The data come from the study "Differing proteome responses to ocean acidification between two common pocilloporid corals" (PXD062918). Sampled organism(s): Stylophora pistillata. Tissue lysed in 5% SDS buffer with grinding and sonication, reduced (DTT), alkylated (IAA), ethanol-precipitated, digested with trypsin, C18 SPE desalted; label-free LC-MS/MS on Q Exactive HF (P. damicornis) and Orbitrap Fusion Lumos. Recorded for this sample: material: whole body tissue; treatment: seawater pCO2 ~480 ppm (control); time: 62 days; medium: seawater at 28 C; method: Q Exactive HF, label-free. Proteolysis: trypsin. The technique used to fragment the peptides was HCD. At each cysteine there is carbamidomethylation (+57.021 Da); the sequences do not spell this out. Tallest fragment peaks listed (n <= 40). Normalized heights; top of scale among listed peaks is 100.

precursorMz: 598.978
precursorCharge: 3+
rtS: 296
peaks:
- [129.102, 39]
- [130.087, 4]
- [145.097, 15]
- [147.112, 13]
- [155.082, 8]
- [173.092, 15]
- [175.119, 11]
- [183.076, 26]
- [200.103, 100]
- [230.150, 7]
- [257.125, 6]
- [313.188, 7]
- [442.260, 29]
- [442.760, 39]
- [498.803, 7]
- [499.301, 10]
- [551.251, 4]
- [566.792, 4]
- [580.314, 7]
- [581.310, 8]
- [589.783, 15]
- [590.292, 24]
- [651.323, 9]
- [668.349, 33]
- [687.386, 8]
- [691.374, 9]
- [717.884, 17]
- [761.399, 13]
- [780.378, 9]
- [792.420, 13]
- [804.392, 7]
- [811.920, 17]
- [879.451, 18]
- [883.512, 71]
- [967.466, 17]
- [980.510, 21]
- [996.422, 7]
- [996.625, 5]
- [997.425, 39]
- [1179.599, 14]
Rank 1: ATTSVGVAQTSTGSGQSKK (0.99)
Mods: none | Elemental formula: C72H127N23O30 | Backbone bonds with an ion: 10 of 18 | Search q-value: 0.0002
Fragment assignments: y1-H2O 129.102; y1-NH3 130.087; a2 145.097; y1 147.112; b2-H2O 155.082; b2 173.092; y12++ 590.292; y14++ 668.349; y7 691.374; y15++ 717.884; y16++ 761.399; y8 792.420; y17++ 811.920; y9 879.451; y10 980.510; y12 1179.599